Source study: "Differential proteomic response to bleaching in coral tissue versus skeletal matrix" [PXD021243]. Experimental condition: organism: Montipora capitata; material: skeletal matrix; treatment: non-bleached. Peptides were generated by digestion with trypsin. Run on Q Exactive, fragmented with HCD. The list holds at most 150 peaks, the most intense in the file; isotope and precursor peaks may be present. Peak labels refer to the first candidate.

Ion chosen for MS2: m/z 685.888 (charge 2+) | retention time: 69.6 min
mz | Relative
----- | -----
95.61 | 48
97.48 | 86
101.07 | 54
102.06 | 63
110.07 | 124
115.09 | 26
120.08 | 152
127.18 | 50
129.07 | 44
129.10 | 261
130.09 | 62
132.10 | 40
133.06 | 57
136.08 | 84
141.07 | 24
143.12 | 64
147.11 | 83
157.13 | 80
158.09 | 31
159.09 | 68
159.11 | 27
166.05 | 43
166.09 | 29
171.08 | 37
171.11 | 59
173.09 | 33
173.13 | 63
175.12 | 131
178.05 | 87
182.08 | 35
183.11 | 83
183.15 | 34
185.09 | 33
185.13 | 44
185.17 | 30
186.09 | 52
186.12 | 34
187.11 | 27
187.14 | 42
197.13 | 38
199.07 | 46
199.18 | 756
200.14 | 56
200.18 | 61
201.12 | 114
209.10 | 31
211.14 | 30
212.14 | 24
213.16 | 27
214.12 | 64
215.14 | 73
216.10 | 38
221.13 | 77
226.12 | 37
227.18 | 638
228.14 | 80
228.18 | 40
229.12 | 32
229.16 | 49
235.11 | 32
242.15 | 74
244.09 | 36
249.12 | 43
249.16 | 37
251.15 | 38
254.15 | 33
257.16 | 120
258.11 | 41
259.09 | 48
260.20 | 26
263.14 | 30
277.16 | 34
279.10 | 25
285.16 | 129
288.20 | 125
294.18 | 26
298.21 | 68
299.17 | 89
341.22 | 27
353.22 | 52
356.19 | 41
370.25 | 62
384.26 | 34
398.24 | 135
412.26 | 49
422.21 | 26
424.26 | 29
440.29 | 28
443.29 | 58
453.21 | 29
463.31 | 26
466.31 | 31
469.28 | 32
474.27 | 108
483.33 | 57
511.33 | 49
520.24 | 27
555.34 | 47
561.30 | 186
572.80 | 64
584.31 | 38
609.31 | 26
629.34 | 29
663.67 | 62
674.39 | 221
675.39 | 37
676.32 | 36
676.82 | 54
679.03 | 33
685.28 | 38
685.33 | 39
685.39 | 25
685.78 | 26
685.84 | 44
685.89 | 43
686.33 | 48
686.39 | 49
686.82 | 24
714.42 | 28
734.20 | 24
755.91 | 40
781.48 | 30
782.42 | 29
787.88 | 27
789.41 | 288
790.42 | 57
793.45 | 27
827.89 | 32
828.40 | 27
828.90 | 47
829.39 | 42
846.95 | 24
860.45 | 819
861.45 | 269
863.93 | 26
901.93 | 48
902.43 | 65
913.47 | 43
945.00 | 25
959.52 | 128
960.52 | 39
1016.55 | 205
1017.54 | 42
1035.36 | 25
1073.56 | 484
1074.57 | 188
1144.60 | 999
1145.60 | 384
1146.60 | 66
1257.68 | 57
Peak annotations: y1 at 175.12, y2 at 288.20, y4 at 474.27, y5 at 561.30, y6 at 674.39, y7 at 789.41, y8 at 860.45, y9 at 959.52, y10 at 1016.55, y11 at 1073.56, y12 at 1144.60, y12^2 at 572.80, y13 at 1257.68, y13^2 at 629.34, b2 at 227.18, b3 at 298.21, b5 at 412.26, b6 at 511.33, y1-NH3 at 158.09, a2 at 199.18, a5 at 384.26, a6 at 483.33, p^2 at 685.89, int. AG-CO at 101.07, int. AG at 129.07, int. VA-CO at 143.12, int. LA-CO at 157.13, int. VA at 171.11, int. LS-CO at 173.13, int. LS-H2O at 183.11, int. LA at 185.13, int. AGG at 186.09, int. LS at 201.12, int. GGV at 214.12, int. GVA at 228.14, int. DL at 229.12, int. LAG at 242.15, int. AGGV at 285.16, int. LAGG at 299.17, immonium E at 102.06, a2 isotope at 200.18, b2 isotope at 228.18, y6 isotope at 675.39, p^2 isotope at 686.39, y7 isotope at 790.42, y8 isotope at 861.45, y9 isotope at 960.52, y11 isotope at 1074.57, y12 isotope at 1145.60, y12 2nd isotope at 1146.60
Interpretation: ILAGGVADLSGELR
How sure: very high
PTMs: none | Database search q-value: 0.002 | Neutral mass: 1369.761 Da | Cleavage: one end was not made by the enzyme